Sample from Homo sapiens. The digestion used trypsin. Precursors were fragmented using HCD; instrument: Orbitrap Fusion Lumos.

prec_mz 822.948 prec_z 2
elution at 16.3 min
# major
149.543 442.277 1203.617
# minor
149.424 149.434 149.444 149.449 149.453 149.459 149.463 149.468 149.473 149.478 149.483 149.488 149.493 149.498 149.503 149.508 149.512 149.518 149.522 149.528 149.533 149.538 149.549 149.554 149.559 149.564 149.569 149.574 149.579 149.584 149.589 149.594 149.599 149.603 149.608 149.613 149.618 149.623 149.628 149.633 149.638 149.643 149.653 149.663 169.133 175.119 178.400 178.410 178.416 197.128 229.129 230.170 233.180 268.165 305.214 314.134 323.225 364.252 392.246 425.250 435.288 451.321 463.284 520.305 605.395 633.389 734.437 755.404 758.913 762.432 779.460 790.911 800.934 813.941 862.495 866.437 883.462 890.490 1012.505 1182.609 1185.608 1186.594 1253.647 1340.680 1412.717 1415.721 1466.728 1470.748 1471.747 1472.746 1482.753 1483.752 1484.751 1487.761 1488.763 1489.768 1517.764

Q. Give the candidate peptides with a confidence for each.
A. {"(+304.21)-SAGLEQPTDPVAR": "near certain"}

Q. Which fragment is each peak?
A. 175.119 y1 | 229.129 y2-NH3 | 268.165 PVA internal | 305.214 intact tag | 314.134 PTD internal | 364.252 a1 | 392.246 b1 | 425.250 y4-NH3 | 435.288 a2 | 442.277 y4 | 463.284 b2 | 520.305 b3 | 605.395 a4 | 633.389 b4 | 734.437 a5 | 755.404 y7 | 762.432 b5 | 813.941 precursor-H2O(2+) | 862.495 a6 | 866.437 y8-NH3 | 883.462 y8 | 890.490 b6 | 1012.505 y9 | 1182.609 y11 | 1185.608 b9-H2O | 1186.594 b9-NH3 | 1203.617 b9 | 1253.647 y12

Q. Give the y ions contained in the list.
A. y1, y4, y7, y8, y9, y11 and y12.